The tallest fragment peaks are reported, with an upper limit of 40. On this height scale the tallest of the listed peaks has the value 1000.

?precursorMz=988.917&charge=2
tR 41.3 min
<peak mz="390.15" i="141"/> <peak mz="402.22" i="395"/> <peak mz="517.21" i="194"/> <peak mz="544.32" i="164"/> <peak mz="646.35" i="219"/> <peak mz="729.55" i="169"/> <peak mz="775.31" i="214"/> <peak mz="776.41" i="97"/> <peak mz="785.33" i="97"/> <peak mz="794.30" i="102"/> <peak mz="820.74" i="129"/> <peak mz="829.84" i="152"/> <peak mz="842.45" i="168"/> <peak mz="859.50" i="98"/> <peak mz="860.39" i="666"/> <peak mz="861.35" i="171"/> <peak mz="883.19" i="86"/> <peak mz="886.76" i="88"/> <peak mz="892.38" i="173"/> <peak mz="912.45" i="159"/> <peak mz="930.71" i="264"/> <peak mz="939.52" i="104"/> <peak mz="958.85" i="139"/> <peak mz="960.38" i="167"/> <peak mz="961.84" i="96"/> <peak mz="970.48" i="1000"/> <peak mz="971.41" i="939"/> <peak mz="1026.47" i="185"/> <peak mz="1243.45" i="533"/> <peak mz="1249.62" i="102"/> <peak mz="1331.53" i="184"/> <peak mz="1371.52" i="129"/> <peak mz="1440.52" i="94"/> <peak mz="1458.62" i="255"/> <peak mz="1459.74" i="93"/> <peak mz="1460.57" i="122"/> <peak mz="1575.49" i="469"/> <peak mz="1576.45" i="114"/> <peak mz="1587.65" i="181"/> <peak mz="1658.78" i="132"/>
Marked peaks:
402.22: y4
517.21: y5 +D
646.35: y6 +E
775.31: y7 +E
912.45: y8 +H
1026.47: y9 +N
1243.45: y11 +GC(cam)
1371.52: y12 +Q
1458.62: y13 +S
1587.65: y14 +E
794.30: y14^2
1658.78: y15 +A
829.84: y15^2
390.15: b3 +(cam)-FNA
1331.53: b11
1460.57: b12 +E
1575.49: b13 +D
1440.52: y13-H2O
785.33: y14-H2O^2
776.41: y7+i
1459.74: y13+i
1576.45: b13+i
Sequence: (cam)-FNAESQGC(cam)NHEEDAGVR, probability 85%
Chemical formula: C78H117N27O32S
Bond coverage: 11 of 16
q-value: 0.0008
Residues whose order the peaks leave open: F1-N2, G7-C8, A14-R17

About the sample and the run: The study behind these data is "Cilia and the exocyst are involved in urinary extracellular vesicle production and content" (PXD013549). Source species: Canis lupus familiaris. Conditions of this sample: strain: MDCK; material: extracellular vesicles from conditioned medium; medium: MEM with 5% exosome-depleted FBS; extract: ultracentrifugation pellet, tryptic digest. Proteins were cut into peptides with trypsin. Analysis was carried out on LTQ Orbitrap Elite. The fragment scans are low resolution (about ±0.5 m/z).